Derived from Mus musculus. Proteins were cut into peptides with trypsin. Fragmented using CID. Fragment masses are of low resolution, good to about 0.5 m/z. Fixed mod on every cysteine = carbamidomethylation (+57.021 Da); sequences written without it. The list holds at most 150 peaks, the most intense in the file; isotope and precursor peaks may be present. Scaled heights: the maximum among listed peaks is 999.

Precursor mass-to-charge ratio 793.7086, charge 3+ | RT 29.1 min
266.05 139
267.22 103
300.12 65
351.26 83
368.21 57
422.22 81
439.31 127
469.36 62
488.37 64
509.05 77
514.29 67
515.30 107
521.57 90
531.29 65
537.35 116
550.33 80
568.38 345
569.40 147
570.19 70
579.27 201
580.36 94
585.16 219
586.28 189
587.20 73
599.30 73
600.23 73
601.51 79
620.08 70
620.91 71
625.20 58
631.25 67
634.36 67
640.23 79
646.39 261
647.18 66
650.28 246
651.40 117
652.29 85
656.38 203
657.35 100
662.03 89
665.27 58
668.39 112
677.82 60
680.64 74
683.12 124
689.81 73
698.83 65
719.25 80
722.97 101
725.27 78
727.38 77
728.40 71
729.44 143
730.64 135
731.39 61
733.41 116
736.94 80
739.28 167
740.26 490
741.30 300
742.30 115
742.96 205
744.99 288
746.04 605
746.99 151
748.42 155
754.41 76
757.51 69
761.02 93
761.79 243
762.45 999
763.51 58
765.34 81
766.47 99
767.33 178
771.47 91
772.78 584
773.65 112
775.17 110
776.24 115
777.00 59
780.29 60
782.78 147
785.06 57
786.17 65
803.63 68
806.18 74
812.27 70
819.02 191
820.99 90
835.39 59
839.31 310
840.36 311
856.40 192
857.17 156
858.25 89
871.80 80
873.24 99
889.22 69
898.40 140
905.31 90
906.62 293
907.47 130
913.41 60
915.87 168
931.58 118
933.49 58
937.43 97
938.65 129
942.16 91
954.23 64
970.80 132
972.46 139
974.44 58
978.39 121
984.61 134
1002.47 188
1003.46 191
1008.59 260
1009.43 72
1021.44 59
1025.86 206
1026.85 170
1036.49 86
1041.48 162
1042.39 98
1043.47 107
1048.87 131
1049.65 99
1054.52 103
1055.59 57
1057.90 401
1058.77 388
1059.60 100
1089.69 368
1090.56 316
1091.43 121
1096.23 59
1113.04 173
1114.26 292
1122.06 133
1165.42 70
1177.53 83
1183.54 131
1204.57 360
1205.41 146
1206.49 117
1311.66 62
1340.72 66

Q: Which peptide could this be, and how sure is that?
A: HQGVM[+15.9949]VGMGQK[+6.0201]DSYVGDEAQSK[+6.0201]
Estimated confidence: 0.90
Also possible: HQGVMVGM[+15.9949]GQK[+6.0201]DSYVGDEAQSK[+6.0201], 0.05
The peaks do not settle the modification site.

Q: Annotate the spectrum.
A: 368.21 -> y3+, 439.31 -> y4+, 568.38 -> y5+, 740.26 -> y7+, 839.31 -> y8+, 1002.47 -> y9+, 1089.69 -> y10+, 1204.57 -> y11+, 762.45 -> y14++, 1057.90 -> y20++, 266.05 -> b2+, 422.22 -> b4+, 668.39 -> b6+, 913.41 -> b9+, 1041.48 -> b10+, 1114.26 -> b21++, 351.26 -> y3-NH3+, 550.33 -> y5-H2O+, 856.40 -> b8+ or y16++, 741.30 -> y7+ iso1, 1042.39 -> b10+ iso1, 1090.56 -> y10+ iso1, 1205.41 -> y11+ iso1

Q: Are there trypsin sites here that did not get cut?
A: The peptide contains none.